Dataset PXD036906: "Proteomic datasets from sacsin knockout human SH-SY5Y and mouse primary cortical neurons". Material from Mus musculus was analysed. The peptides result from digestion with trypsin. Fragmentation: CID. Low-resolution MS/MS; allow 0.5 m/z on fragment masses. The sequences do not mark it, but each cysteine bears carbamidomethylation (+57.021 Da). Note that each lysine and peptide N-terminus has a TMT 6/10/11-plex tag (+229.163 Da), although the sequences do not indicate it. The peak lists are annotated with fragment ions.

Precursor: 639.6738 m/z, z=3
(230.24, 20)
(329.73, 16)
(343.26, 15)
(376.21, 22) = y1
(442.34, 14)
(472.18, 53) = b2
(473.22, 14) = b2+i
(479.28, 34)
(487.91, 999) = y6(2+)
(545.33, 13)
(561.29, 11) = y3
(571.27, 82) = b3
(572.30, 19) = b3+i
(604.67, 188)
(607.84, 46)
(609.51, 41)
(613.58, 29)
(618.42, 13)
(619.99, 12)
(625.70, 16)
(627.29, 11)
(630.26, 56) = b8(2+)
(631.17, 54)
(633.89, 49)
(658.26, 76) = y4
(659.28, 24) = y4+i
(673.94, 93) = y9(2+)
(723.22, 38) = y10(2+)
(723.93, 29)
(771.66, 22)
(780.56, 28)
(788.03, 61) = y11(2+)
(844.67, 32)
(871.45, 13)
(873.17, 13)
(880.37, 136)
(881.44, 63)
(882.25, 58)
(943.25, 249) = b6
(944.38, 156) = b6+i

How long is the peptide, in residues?
12 amino acid residues.

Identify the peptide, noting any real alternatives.
LEVPCDCRPGQK
How sure: secure